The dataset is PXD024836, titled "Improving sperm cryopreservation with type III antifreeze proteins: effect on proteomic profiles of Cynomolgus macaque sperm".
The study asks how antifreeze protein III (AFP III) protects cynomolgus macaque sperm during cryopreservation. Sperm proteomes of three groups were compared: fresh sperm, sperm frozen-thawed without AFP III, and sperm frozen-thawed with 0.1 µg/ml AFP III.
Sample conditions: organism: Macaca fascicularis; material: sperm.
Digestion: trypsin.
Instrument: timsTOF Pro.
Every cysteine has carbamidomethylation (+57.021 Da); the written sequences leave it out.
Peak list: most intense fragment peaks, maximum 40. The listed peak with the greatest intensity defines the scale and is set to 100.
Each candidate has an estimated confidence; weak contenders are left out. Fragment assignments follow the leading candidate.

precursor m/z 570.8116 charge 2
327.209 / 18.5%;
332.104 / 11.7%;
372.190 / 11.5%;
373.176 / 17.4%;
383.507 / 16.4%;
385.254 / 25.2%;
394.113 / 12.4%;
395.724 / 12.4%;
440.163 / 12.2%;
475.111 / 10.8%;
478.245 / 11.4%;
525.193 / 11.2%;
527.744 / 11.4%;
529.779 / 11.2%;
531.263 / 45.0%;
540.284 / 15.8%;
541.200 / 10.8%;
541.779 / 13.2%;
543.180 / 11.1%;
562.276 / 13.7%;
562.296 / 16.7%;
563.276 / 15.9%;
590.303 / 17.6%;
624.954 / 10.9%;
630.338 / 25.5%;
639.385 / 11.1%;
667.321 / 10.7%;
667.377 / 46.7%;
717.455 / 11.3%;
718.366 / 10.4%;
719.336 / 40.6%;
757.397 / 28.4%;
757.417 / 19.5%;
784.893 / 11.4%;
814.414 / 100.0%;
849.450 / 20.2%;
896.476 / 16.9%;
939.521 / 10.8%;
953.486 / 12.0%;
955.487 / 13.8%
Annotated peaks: 531.26 -> y5, 630.34 -> y6, 814.41 -> y8, 327.21 -> b3, 667.38 -> b7, 953.49 -> y9-NH3, 639.39 -> a7, 562.30 -> prec-NH3^2
Best match: AVRPSVGPMAR
ID confidence: 75%
Other contenders: none close
Neutral mass: 1139.609 Da